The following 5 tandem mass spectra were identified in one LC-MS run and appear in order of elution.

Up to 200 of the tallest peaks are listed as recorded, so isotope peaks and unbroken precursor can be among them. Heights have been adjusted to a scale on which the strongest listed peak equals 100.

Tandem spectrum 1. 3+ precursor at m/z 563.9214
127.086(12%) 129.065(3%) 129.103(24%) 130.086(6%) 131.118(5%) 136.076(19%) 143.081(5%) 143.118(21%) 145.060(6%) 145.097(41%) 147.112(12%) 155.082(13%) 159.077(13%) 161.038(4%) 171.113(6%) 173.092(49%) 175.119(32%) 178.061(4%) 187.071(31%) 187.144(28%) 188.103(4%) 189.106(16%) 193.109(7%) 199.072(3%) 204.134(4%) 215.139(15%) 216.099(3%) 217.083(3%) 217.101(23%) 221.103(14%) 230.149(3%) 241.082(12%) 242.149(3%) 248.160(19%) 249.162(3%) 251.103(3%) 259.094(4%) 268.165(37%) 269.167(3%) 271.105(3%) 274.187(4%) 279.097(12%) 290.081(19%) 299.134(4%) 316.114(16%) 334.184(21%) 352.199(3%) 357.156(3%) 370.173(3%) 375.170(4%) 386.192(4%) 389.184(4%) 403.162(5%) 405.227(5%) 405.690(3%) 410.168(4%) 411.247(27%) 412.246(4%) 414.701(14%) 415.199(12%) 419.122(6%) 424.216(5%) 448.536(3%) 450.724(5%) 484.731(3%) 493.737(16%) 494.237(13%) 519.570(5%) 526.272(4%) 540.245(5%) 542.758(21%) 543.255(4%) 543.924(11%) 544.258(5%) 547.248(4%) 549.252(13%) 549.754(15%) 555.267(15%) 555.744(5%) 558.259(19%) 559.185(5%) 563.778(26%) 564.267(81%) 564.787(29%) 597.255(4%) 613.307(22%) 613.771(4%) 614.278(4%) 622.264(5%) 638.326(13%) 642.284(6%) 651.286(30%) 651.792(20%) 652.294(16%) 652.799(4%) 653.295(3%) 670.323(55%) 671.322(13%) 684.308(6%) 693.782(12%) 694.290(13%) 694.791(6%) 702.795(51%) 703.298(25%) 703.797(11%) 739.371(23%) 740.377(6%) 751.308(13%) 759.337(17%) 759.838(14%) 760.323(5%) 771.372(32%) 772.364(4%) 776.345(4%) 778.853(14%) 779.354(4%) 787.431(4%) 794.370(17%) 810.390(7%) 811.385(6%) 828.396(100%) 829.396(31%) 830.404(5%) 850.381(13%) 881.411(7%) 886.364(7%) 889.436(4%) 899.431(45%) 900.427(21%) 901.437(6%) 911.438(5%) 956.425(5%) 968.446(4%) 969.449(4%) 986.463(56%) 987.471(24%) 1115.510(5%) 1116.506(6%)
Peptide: ATLCGEESAGTGSDHVR [highly likely]
Ions assigned: 129.065 (internal AG) | 145.060 (internal GS) | 145.097 (a2) | 155.082 (b2-H2O) | 159.077 (internal SA) | 161.038 (internal CG) | 173.092 (b2) | 175.119 (y1) | 187.071 (internal GE) | 187.144 (internal TL-CO) | 189.106 (internal LC-CO) | 199.072 (internal ES-H2O) | 215.139 (internal TL) | 216.099 (internal SAG) | 217.083 (internal ES) | 217.101 (internal LC) | 241.082 (internal EE-H2O) | 259.094 (internal EE) | 268.165 (b3-H2O) | 269.167 (b3-H2O iso1) | 274.187 (y2) | 290.081 (internal CGE) | 316.114 (internal GEE) | 375.170 (internal TLCG) | 386.192 (y7++) | 389.184 (b4) | 403.162 (internal LCGE) | 405.690 (y8-H2O++) | 411.247 (y3) | 414.701 (y8++) | 415.199 (y8++ iso1) | 419.122 (internal CGEE) | 484.731 (y10-H2O++) | 493.737 (y10++) | 494.237 (y10++ iso1) | 526.272 (y4) | 540.245 (y16+++) | 549.252 (y11-H2O++) | 549.754 (y11-H2O++ iso1) | 558.259 (y11++) | 613.307 (y5) | 613.771 (y12-H2O++) | 614.278 (y12-H2O++ iso1) | 642.284 (y13-H2O++) | 651.286 (y13++) | 651.792 (y13++ iso1) | 652.294 (y13++ iso2) | 652.799 (y13++ iso3) | 670.323 (y6) | 671.322 (y6 iso1) | 693.782 (y14-H2O++) | 694.290 (y14-NH3++) | 694.791 (y14-NH3++ iso1) | 702.795 (y14++) | 703.298 (y14++ iso1) | 703.797 (y14++ iso2) | 759.337 (y15++) | 759.838 (y15++ iso1) | 771.372 (y7) | 810.390 (y8-H2O) | 828.396 (y8) | 829.396 (y8 iso1) | 830.404 (y8 iso2) | 881.411 (y9-H2O) | 899.431 (y9) | 900.427 (y9 iso1) | 901.437 (y9 iso2) | 968.446 (y10-H2O) | 969.449 (y10-H2O iso1) | 986.463 (y10) | 987.471 (y10 iso1) | 1115.510 (y11) | 1116.506 (y11 iso1)

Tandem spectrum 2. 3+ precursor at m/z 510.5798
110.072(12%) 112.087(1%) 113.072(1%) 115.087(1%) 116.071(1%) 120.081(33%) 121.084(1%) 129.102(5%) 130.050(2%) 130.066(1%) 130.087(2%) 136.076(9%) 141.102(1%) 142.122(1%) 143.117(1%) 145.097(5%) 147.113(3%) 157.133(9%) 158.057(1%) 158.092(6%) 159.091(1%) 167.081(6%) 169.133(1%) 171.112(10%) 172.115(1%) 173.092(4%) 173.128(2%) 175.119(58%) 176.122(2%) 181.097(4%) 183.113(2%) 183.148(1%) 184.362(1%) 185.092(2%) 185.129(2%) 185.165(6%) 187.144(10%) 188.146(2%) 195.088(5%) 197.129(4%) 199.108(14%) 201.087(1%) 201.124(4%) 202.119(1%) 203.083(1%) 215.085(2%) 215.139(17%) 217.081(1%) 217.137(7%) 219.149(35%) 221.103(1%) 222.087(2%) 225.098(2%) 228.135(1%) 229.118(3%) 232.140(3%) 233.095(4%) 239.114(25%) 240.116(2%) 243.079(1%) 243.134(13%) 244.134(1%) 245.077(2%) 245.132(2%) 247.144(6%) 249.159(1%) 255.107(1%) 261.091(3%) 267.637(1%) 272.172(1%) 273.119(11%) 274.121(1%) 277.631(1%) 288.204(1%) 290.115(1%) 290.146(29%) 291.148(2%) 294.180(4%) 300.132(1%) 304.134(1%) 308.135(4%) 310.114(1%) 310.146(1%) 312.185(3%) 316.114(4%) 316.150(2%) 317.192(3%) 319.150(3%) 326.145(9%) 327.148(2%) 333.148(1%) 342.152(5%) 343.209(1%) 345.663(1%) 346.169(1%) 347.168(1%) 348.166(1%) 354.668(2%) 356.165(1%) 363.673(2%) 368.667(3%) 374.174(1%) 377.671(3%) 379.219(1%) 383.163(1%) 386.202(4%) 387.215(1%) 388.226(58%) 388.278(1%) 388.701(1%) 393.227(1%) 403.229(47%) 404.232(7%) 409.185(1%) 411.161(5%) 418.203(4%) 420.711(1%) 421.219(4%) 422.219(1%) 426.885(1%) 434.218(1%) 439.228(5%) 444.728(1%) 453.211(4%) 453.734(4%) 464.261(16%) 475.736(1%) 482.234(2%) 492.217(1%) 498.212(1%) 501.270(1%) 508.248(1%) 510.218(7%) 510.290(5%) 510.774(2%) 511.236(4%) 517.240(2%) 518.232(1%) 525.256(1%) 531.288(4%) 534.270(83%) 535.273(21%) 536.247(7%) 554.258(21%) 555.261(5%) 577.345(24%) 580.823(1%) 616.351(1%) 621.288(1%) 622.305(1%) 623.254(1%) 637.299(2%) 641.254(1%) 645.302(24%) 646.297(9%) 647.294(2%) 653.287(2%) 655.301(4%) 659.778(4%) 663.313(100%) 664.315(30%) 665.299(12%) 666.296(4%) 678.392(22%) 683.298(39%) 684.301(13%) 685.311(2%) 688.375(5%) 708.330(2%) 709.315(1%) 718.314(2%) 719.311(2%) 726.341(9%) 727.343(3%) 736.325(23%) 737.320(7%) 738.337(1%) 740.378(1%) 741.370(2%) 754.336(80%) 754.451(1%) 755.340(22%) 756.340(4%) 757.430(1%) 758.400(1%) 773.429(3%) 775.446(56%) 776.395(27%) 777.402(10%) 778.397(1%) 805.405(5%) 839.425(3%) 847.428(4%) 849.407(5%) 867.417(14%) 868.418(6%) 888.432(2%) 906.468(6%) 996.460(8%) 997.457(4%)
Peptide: THSLDEALEMIDR [almost certain]
Ions assigned: 110.072 (H immonium) | 112.087 (R-NH3 immonium) | 157.133 (internal AL-CO) | 158.092 (y1-NH3) | 173.092 (internal EA-CO) | 173.128 (internal SL-CO) | 175.119 (y1) | 176.122 (y1 iso1) | 183.113 (internal SL-H2O) | 185.129 (internal AL) | 201.087 (internal EA) | 201.124 (internal SL) | 202.119 (y3++) | 215.139 (internal LE-CO) | 217.081 (internal DE-CO) | 217.137 (internal MI-CO) | 221.103 (b2-H2O) | 225.098 (internal HS) | 229.118 (internal LD) | 233.095 (internal EM-CO) | 239.114 (b2) | 240.116 (b2 iso1) | 243.079 (internal EM-H2O) | 243.134 (internal LE) | 244.134 (internal LE iso1) | 245.077 (internal DE) | 245.132 (internal MI) | 261.091 (internal EM) | 267.637 (y4++) | 273.119 (y2-NH3) | 274.121 (y2-NH3 iso1) | 277.631 (b5++) | 290.146 (y2) | 291.148 (y2 iso1) | 308.135 (b3-H2O) | 316.114 (internal DEA) | 316.150 (internal SLD) | 326.145 (b3) | 327.148 (b3 iso1) | 333.148 (b6-H2O++) | 342.152 (b6++) | 356.165 (internal LEM-H2O) | 368.667 (b7-H2O++) | 374.174 (internal LEM) | 377.671 (b7++) | 386.202 (y3-NH3) | 388.701 (y6++) | 403.229 (y3) | 404.232 (y3 iso1) | 421.219 (b4-H2O) | 422.219 (b4-H2O iso1) | 434.218 (b8++) | 439.228 (b4) | 453.211 (internal HSLD) | 517.240 (y4-NH3) | 534.270 (y4) | 535.273 (y4 iso1) | 536.247 (b5-H2O) | 554.258 (b5) | 555.261 (b5 iso1) | 645.302 (y5-H2O) | 655.301 (a6) | 663.313 (y5) | 664.315 (y5 iso1) | 683.298 (b6) | 684.301 (b6 iso1) | 726.341 (a7) | 727.343 (a7 iso1) | 736.325 (b7-H2O) | 754.336 (b7) | 755.340 (b7 iso1) | 756.340 (b7 iso2) | 776.395 (y6) | 777.402 (y6 iso1) | 839.425 (a8) | 847.428 (y7) | 849.407 (b8-H2O) | 867.417 (b8) | 868.418 (b8 iso1) | 996.460 (b9) | 997.457 (b9 iso1)
Probable co-eluting peptide: FVPTIFAAR/2 at m/z 511.30, with 247.144 (b2) | 317.192 (y3) | 464.261 (y4) | 577.345 (y5) | 678.392 (y6) | 775.446 (y7)

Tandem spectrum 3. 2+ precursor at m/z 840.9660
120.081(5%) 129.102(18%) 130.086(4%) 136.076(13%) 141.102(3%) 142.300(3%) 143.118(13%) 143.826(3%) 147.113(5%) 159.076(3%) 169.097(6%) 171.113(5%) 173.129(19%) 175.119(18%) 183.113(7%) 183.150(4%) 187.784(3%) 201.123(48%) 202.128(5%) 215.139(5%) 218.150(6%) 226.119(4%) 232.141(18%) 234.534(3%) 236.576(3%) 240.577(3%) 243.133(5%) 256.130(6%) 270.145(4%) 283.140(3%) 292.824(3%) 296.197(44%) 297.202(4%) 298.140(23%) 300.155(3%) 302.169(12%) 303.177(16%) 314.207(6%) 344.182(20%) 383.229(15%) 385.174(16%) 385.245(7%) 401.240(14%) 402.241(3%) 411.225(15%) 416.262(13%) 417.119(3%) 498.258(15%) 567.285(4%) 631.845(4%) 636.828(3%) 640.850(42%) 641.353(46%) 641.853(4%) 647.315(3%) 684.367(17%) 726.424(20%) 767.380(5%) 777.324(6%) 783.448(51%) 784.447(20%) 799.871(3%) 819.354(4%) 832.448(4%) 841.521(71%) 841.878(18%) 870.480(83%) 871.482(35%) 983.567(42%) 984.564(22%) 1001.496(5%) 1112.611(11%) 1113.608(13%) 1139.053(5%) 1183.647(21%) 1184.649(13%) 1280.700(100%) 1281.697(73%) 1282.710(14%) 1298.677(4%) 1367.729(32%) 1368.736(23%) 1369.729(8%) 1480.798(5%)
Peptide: VTISPAELSGPNVLAGR [almost certain]
Ions assigned: 141.102 (internal PA-CO) | 169.097 (internal PA) | 173.129 (a2) | 175.119 (y1) | 183.113 (b2-H2O) | 201.123 (b2) | 202.128 (b2 iso1) | 215.139 (internal TI) | 232.141 (y2) | 243.133 (internal EL) | 256.130 (internal SPA) | 296.197 (b3-H2O) | 297.202 (b3-H2O iso1) | 298.140 (internal PAE) | 302.169 (internal TIS) | 303.177 (y3) | 314.207 (b3) | 383.229 (b4-H2O) | 385.174 (internal SPAE) | 401.240 (b4) | 402.241 (b4 iso1) | 411.225 (internal PAEL) | 416.262 (y4) | 498.258 (internal PAELS) | 631.845 (y13-H2O++) | 640.850 (y13++) | 641.353 (y13++ iso1) | 641.853 (y13++ iso2) | 684.367 (y14++) | 726.424 (y7) | 783.448 (y8) | 784.447 (y8 iso1) | 832.448 (precursor-NH3++) | 870.480 (y9) | 871.482 (y9 iso1) | 983.567 (y10) | 984.564 (y10 iso1) | 1112.611 (y11) | 1113.608 (y11 iso1) | 1183.647 (y12) | 1184.649 (y12 iso1) | 1280.700 (y13) | 1281.697 (y13 iso1) | 1282.710 (y13 iso2) | 1367.729 (y14) | 1368.736 (y14 iso1) | 1369.729 (y14 iso2) | 1480.798 (y15)

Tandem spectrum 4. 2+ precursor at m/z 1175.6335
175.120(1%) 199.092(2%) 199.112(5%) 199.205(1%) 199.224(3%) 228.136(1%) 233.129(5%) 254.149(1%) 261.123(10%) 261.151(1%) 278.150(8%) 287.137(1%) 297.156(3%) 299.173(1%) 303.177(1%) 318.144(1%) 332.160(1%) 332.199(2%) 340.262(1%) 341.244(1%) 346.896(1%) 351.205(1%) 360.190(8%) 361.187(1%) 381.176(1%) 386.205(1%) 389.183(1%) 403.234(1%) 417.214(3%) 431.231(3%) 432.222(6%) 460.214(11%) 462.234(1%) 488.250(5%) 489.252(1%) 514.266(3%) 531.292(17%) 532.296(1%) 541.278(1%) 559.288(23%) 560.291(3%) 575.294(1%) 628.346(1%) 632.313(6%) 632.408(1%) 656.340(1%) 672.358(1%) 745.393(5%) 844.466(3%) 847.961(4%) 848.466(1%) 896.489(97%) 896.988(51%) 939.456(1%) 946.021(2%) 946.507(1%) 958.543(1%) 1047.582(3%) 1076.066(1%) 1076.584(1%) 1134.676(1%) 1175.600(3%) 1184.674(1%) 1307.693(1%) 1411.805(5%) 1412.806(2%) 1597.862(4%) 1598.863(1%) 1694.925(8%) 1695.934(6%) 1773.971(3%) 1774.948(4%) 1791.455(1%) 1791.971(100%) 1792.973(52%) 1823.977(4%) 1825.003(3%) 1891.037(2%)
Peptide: AGAPYVPPGEGGLNLLVIGGSQGAR [highly likely]
Ions assigned: 175.120 (y1) | 228.136 (internal LN) | 233.129 (internal PY-CO) | 261.123 (internal PY) | 297.156 (b4) | 303.177 (y3) | 332.160 (internal APY) | 351.205 (internal VPPG) | 360.190 (internal PYV) | 381.176 (internal PPGE) | 389.183 (internal GAPY) | 431.231 (y4) | 432.222 (a5) | 460.214 (b5) | 531.292 (a6) | 532.296 (a6 iso1) | 541.278 (b6-H2O) | 559.288 (b6) | 560.291 (b6 iso1) | 575.294 (y6) | 628.346 (a7) | 632.313 (y7) | 656.340 (b7) | 745.393 (y8) | 844.466 (y9) | 847.961 (y18++) | 848.466 (y18++ iso1) | 896.489 (y19++) | 896.988 (y19++ iso1) | 939.456 (b10) | 946.021 (y20++) | 1184.674 (y12) | 1411.805 (y15) | 1412.806 (y15 iso1) | 1597.862 (y17) | 1598.863 (y17 iso1) | 1694.925 (y18) | 1695.934 (y18 iso1) | 1773.971 (y19-H2O) | 1774.948 (y19-NH3) | 1791.971 (y19) | 1792.973 (y19 iso1) | 1891.037 (y20)

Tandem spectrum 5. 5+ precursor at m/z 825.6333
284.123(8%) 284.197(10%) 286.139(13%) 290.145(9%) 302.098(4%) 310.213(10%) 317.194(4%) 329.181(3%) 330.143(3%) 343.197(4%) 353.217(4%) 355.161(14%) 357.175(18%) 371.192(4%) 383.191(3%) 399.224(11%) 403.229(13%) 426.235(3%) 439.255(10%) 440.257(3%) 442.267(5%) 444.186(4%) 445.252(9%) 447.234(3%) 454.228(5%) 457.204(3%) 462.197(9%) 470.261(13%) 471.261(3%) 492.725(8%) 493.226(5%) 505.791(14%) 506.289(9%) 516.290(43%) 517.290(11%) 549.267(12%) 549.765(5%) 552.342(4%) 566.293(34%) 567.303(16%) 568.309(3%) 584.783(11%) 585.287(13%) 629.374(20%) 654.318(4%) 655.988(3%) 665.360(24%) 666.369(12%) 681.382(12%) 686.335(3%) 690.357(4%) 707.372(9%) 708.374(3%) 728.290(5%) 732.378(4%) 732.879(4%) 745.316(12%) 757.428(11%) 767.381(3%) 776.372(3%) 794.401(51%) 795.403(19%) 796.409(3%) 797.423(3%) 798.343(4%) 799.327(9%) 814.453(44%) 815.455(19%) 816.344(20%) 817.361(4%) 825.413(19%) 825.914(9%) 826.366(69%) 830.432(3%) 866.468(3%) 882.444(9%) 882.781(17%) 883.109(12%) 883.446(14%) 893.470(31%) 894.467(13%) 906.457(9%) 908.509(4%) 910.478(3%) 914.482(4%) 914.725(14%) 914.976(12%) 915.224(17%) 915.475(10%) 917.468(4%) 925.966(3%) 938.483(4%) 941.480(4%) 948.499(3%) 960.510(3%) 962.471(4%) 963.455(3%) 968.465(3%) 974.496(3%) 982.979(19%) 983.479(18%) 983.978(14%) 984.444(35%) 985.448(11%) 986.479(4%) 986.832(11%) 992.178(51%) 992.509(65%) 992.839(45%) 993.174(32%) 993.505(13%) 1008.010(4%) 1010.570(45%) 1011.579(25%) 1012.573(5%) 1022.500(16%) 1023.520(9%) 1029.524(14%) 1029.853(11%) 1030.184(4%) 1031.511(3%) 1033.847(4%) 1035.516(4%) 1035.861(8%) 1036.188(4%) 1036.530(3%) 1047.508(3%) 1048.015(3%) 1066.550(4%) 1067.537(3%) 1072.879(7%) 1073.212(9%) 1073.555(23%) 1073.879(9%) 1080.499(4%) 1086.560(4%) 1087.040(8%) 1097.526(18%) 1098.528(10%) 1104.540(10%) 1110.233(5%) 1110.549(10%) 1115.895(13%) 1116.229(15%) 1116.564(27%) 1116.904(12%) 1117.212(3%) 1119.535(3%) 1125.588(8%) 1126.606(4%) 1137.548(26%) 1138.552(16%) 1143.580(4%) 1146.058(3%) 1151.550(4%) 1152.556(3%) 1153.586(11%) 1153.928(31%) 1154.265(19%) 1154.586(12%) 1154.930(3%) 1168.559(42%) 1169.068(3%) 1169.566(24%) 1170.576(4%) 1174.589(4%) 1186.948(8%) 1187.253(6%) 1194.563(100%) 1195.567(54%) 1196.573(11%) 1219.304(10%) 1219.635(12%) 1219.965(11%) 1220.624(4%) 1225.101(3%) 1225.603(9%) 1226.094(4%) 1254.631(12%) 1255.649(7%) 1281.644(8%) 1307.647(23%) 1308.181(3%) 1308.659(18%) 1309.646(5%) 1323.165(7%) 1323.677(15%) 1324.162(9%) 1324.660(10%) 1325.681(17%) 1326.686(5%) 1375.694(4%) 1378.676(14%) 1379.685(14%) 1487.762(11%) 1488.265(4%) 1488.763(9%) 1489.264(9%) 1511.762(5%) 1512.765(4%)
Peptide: IVADAPVLELEPGAHDLVIHAMALHWAEDPVGQIAQAAR [almost certain]
Ions assigned: 284.123 (internal DAP) | 284.197 (b3) | 286.139 (internal VAD) | 310.213 (internal PVL) | 317.194 (y3) | 355.161 (internal ADAP) | 357.175 (internal VADA) | 383.191 (internal DAPV) | 399.224 (b4) | 439.255 (internal PVLE) | 440.257 (internal PVLE iso1) | 442.267 (a5) | 445.252 (y4) | 470.261 (b5) | 471.261 (b5 iso1) | 505.791 (y10++) | 506.289 (y10++ iso1) | 516.290 (y5) | 517.290 (y5 iso1) | 552.342 (internal PVLEL) | 629.374 (y6) | 681.382 (internal PVLELE) | 757.428 (y7) | 797.423 (y8-NH3) | 814.453 (y8) | 815.455 (y8 iso1) | 908.509 (b9) | 992.178 (y28+++) | 992.509 (y28+++ iso1) | 992.839 (y28+++ iso2) | 993.174 (y28+++ iso3) | 1010.570 (y10) | 1011.579 (y10 iso1) | 1072.879 (y30+++) | 1073.212 (y30+++ iso1) | 1073.555 (y30+++ iso2) | 1115.895 (y31+++) | 1116.229 (y31+++ iso1) | 1116.564 (y31+++ iso2) | 1116.904 (y31+++ iso3) | 1125.588 (y11) | 1153.586 (y32+++) | 1153.928 (y32+++ iso1) | 1154.265 (y32+++ iso2) | 1254.631 (y12) | 1325.681 (y13) | 1326.686 (y13 iso1) | 1487.762 (y28++) | 1488.265 (y28++ iso1) | 1488.763 (y28++ iso2) | 1489.264 (y28++ iso3) | 1511.762 (y14) | 1512.765 (y14 iso1)
Probable co-eluting peptide: EFANPGEAPAIAIGDEVEVYLDR/3 at m/z 825.74, with 290.145 (y2) | 403.229 (y3) | 462.197 (b4) | 566.293 (y4) | 665.360 (y5) | 745.316 (b7) | 794.401 (y6) | 893.470 (y7) | 984.444 (b10) | 1097.526 (b11) | 1137.548 (y9) | 1168.559 (b12) | 1194.563 (y10) | 1281.644 (b13) | 1307.647 (y11)

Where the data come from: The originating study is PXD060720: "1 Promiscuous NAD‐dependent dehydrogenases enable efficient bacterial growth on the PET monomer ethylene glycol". Species sampled: Paracoccus denitrificans SD1. The study asks which enzymes let Paracoccus denitrificans grow on the PET monomer ethylene glycol. Label-free whole-cell proteomics compared cells grown on ethylene glycol with cells grown on glyoxylate, and also profiled laboratory-evolved strains grown on ethylene glycol. The sample: material: cells. Proteolysis was carried out with trypsin. Run on Orbitrap Exploris 480, fragmented with HCD.